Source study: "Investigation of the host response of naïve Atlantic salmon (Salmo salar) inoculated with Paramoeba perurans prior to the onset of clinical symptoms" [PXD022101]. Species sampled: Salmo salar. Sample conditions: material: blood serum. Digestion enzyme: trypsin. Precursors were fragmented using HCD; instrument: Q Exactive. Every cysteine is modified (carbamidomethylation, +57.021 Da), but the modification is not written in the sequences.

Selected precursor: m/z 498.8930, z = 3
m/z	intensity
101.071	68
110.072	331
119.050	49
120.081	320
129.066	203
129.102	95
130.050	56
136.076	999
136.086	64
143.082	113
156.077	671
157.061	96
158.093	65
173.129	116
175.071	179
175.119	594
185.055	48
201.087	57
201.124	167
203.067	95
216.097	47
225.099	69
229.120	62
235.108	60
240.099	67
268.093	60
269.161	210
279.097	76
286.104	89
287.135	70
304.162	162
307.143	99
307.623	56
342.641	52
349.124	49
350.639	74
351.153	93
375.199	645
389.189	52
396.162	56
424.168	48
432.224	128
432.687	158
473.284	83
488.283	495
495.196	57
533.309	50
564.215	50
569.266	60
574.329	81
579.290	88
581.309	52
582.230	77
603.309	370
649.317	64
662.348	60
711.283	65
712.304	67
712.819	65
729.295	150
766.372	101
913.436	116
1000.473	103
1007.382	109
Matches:
1. AGNDHSFYDLAER (prob. 0.99)
Chemical formula: C64H91N19O23 | Calculated monoisotopic mass: 1493.6535 Da | Precursor mass error: +2.4 ppm | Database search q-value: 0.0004 | Protein: Fibrinogen alpha chain (LOC106578169, A0A1S3N9Y0) | Neutral mass: 1493.657 Da | Specificity: one end was not made by the enzyme | Residues whose order the peaks leave open: A1-G2, N3-D4
Assignments:
101.071	a2
110.072	imm H
120.081	imm F
129.066	b2
136.076	imm Y
158.093	y1-NH3
175.119	y1
201.087	internal AE
201.124	internal DL-CO
225.099	b3-H2O
229.120	internal DL
235.108	internal SF
279.097	internal YD
287.135	y2-NH3
304.162	y2
375.199	y3
488.283	y4
495.196	b5
564.215	b6-H2O
569.266	y9++
582.230	b6
603.309	y5
711.283	b7-H2O
729.295	b7
766.372	y6
913.436	y7
1000.473	y8
1007.382	b9